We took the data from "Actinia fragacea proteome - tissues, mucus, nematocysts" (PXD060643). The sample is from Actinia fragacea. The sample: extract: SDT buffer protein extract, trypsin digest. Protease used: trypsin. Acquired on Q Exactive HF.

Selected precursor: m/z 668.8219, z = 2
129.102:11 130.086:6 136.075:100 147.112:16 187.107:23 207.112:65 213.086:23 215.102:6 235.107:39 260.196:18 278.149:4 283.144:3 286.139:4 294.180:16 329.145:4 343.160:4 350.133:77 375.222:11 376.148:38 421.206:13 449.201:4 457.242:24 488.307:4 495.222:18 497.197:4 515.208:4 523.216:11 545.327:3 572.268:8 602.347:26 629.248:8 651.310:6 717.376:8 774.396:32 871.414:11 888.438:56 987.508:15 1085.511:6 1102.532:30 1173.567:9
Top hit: YADVNGDGGLDLK
Confidence: 0.99
Not ruled out: nothing close
Modifications: none
Calculated monoisotopic mass: 1335.6307 Da
Explained intensity: 79%
Backbone bonds with an ion: 12 of 12
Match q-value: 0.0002
Source protein: Reticulocalbin-2-like (LOC116288785, A0A6P8HFX3)
Location: 227-239
Precursor neutral mass: 1335.629 Da
Order not fixed by the main ion series: none
What each peak is:
m/z 147.112: y1
m/z 260.196: y2
m/z 375.222: y3
m/z 488.307: y4
m/z 545.327: y5
m/z 602.347: y6
m/z 717.376: y7
m/z 774.396: y8
m/z 888.438: y9
m/z 987.508: y10
m/z 1102.532: y11
m/z 1173.567: y12
m/z 235.107: b2
m/z 350.133: b3
m/z 449.201: b4
m/z 129.102: y1-H2O
m/z 130.086: y1-NH3
m/z 871.414: y9-NH3
m/z 1085.511: y11-NH3
m/z 207.112: a2
m/z 421.206: a4
m/z 187.107: int DV-CO
m/z 215.102: int DV
m/z 286.139: int ADV
m/z 329.145: int DVN
m/z 343.160: int DGGL
m/z 136.075: imm Y